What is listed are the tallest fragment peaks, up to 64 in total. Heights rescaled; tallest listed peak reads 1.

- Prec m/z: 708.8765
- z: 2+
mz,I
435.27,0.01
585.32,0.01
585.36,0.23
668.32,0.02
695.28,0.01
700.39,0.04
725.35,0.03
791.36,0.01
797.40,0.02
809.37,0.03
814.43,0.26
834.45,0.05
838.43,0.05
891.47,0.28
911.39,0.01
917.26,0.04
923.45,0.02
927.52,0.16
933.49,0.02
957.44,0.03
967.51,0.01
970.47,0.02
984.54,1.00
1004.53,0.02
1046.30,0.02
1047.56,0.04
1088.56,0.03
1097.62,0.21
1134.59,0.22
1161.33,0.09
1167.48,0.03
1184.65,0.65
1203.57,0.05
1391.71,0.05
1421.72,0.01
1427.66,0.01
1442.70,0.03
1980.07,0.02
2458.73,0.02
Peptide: TMSIGINDPEVLK, confident, 99%
Modifications: none
Formula: C61H105N15O21S
Error: +3.8 ppm
Intensity explained: 67%
Cleavages seen: 7 of 12
From protein: Peroxiredoxin (cotE, Q18BV5)
Location: 690-702
Observed mass: 1415.738 Da
Order taken from the database: T1-M2, P9-K13
Annotated peaks:
* 585.36 = y5
* 700.39 = y6
* 797.40 = y7-NH3
* 814.43 = y7
* 927.52 = y8
* 967.51 = y9-NH3
* 984.54 = y9
* 1097.62 = y10
* 1184.65 = y11

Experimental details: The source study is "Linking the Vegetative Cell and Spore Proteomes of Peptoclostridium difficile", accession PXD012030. The specimen is from Clostridioides difficile 630. Recorded for this sample: strain: 630; method: 15N metabolic labelling; ZIC-HILIC fractionation; nanoLC FT-ICR MS/MS. The protease used was trypsin.